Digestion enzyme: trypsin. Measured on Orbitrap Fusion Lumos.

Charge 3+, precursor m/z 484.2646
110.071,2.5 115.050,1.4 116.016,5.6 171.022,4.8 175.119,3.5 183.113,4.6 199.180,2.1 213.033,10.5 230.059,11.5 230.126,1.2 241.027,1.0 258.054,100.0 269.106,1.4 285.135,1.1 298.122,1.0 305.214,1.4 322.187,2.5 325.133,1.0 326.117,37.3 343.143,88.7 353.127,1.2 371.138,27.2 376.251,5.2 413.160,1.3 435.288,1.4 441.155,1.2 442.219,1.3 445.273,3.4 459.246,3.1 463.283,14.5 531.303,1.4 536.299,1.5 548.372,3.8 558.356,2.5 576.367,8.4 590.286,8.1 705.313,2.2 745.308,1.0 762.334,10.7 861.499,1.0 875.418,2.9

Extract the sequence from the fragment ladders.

Precursor neutral mass is 1449.772 Da (m/z 484.2646, charge state 3+).

The y series goes from the C-terminus, and its starting value is water plus a proton (19.018):
y1 175.119: +156.101 = R
y2 322.187: +147.068 = F
y3 459.246: +137.059 = H
y4 590.286: +131.040 = M
y5 705.313: +115.027 = D
y6 762.334: +57.021 = G
y7 875.418: +113.084 = L/I
Subtracting the last y ion from MH+: 575.36 = a gap (residues unknown)

b series (read from the N-terminus; start 1.007, a proton):
b1 376.251: +375.244 = A with the terminal +304.21
b2 463.283: +87.032 = S
b3 576.367: +113.084 = L/I
b? 861.499: +285.132 = maybe E + R, or V + W; order not shown

[TMTpro]-ASLLGDMHFR, calculated mass 1449.772 Da, is the peptide that was matched. The steps do not tell L from I, so the letters chosen there are not shown by the ladders.

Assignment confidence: 99%
Ions assigned: 175.119 y1 +R, 322.187 y2 +F, 459.246 y3 +H, 230.126 y3++, 590.286 y4 +M, 705.313 y5 +D, 762.334 y6 +G, 875.418 y7 +L, 376.251 b1 +[TMTpro]-A, 463.283 b2 +S, 576.367 b3 +L, 861.499 b6 +LGD, 442.219 y3-NH3, 745.308 y6-NH3, 445.273 b2-H2O, 558.356 b3-H2O, 435.288 a2, 548.372 a3, 441.155 internal GDMH, 110.071 immonium H, 305.214 intact tag